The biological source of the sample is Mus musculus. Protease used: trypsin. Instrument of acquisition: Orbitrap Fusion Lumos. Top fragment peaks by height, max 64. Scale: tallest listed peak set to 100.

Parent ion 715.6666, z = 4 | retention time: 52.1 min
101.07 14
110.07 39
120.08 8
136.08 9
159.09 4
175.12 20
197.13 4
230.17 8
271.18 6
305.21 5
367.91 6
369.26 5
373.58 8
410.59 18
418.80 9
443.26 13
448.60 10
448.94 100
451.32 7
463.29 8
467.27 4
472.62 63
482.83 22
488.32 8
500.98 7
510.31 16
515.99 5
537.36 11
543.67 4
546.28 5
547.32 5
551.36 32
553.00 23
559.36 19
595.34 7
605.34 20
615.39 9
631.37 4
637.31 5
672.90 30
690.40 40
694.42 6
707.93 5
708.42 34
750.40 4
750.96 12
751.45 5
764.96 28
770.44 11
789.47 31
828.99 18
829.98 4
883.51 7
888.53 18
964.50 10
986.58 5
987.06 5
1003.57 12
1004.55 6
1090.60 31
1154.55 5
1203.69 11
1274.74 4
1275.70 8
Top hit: (tmtpro)-K(tmtpro)VQHQDALQISDVVMASLLR (almost certain, 99%)
Mods: a TMTpro tag on the N-terminus and a TMTpro tag on K1
Calculated monoisotopic mass: 2858.6297 Da
Share of listed intensity explained: 72%
Backbone bonds with an ion: 17 of 19
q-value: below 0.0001
From protein: Importin subunit beta-1 (Kpnb1, P70168)
Taxon: Mus musculus
Observed mass: 2858.637 Da
Order not fixed by the main ion series: S17-L19
Peak identities:
101.07 Q immonium
110.07 H immonium
175.12 y1
271.18 y2-NH3
305.21 tag ion
367.91 b4(3+)
369.26 b1(2+)
410.59 b5(3+)
418.80 b2(2+)
448.94 b6(3+)
472.62 b7(3+)
482.83 b3(2+)
488.32 y4
510.31 b8(3+)
551.36 b4(2+)
553.00 b9(3+)
559.36 y5
615.39 b5(2+)
672.90 b6(2+)
690.40 y6
708.42 b7(2+)
764.96 b8(2+)
789.47 y7
828.99 b9(2+)
888.53 y8
1003.57 y9
1090.60 y10
1203.69 y11